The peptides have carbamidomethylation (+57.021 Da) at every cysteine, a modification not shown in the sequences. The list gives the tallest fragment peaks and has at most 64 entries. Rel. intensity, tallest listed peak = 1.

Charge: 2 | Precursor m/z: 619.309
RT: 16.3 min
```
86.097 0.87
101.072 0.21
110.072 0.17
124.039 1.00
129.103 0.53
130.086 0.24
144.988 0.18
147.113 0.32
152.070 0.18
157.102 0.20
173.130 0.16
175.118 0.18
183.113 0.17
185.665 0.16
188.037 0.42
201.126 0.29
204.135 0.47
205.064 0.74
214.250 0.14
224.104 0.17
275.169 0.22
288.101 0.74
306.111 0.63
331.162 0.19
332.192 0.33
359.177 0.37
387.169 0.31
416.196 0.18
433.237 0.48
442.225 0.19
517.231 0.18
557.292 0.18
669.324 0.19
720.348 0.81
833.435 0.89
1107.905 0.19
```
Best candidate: GM[Oxidation]TVLTGETGAGK 99%
Modifications: oxidation on M2; Calculated mass: 1236.6020 Da; Protein: DNA repair protein RecN (recN, A0A0H2ZQS2); Species: Streptococcus pneumoniae; Measured neutral mass: 1236.603 Da; Order not fixed by the main ion series: G1-M2, T6-E8
Peak annotations: 86.10 -> imm(L/I) | 129.10 -> y1-H2O | 130.09 -> y1-NH3 | 147.11 -> y1 | 204.14 -> y2 | 205.06 -> b2 | 275.17 -> y3 | 288.10 -> b3-H2O | 306.11 -> b3 | 332.19 -> y4 | 387.17 -> b4-H2O | 433.24 -> y5 | 720.35 -> y8 | 833.44 -> y9

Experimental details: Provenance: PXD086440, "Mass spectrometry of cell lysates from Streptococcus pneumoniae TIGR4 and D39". Species listed for the study: Streptococcus pneumoniae TIGR4 and Streptococcus pneumoniae D39. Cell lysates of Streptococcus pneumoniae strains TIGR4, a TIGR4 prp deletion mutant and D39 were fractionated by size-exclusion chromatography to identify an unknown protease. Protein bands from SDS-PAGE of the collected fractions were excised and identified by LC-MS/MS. Conditions of this sample: strain: TIGR4; genotype: wild type; material: cell lysate; extract: size-exclusion fractions 4-5, >10 kDa, SDS-PAGE band. Proteolytic enzyme: trypsin. For these measurements the instrument was Q Exactive HF.